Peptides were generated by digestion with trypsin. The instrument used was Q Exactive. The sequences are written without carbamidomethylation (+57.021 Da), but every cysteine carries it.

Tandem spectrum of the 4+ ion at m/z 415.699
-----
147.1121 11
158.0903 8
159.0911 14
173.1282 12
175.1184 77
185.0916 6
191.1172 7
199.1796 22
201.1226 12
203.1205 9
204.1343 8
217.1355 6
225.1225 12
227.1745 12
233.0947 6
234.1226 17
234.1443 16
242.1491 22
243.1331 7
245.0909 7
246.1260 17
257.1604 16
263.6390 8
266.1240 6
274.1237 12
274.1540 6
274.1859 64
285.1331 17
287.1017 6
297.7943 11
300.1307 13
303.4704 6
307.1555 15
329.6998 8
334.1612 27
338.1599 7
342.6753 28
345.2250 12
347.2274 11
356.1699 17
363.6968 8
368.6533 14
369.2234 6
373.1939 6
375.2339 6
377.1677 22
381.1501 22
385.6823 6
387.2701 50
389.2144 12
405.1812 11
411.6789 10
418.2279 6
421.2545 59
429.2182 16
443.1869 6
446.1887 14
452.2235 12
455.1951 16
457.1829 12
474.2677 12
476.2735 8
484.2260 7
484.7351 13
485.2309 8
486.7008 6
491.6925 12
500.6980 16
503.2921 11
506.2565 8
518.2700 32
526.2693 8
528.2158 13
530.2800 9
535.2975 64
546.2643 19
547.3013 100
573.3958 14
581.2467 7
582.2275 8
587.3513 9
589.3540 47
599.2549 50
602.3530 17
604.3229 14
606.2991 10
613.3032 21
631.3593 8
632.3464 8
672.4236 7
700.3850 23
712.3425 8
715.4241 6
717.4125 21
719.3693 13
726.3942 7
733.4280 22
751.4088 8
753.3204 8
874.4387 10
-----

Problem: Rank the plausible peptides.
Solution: {"KEGHWDCSICLVR": "99%"}

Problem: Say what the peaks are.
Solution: 158.0903 y1-NH3 | 159.0911 imm. W | 175.1184 y1 | 257.1604 y2-NH3 | 274.1540 y4^2 | 274.1859 y2 | 368.6533 b6-NH3^2 | 377.1677 b6^2 | 387.2701 y3 | 452.2235 b4 | 457.1829 b7^2 | 491.6925 b8-H2O^2 | 500.6980 b8^2 | 547.3013 y4
Likely co-fragmented peptide: AFHQDLNFVR, charge 3, m/z 416.22; its peaks: 356.1699 b3 | 421.2545 y3 | 484.2260 b4 | 535.2975 y4 | 599.2549 b5 | 712.3425 b6